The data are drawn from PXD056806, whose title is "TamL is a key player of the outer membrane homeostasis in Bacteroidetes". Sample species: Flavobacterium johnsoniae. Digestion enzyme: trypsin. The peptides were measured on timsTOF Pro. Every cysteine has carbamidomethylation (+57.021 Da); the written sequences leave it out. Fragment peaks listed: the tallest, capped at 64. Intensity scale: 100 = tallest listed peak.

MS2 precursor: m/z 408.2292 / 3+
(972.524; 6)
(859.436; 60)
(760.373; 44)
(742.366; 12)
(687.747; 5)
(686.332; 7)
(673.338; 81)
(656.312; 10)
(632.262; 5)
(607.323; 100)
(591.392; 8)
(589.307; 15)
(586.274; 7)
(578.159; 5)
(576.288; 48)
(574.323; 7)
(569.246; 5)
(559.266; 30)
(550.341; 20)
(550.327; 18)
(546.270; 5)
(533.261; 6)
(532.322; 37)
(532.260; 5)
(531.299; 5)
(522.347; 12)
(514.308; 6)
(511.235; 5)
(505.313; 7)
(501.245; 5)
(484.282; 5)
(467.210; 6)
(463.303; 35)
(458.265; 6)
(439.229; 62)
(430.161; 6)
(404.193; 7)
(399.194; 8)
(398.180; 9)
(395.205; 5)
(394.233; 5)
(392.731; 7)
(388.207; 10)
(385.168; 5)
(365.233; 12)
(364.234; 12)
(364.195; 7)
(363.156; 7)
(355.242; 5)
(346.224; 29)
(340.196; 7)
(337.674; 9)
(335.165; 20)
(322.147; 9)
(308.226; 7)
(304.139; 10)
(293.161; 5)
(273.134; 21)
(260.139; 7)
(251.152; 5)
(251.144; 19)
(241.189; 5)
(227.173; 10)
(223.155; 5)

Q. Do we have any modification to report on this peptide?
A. No, none.

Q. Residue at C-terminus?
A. Arginine [R].

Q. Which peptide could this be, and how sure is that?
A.
1. HLIVSPHYTR - almost certain

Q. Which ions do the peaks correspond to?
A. 439.229 is y3, 576.288 is y4, 673.338 is y5, 760.373 is y6, 859.436 is y7, 972.524 is y8, 251.152 is b2, 364.234 is b3, 463.303 is b4, 550.341 is b5, 392.731 is b7++, 559.266 is y4-NH3, 656.312 is y5-NH3, 742.366 is y6-H2O, 346.224 is b3-H2O, 532.322 is b5-H2O, 223.155 is a2, 398.180 is internal PHY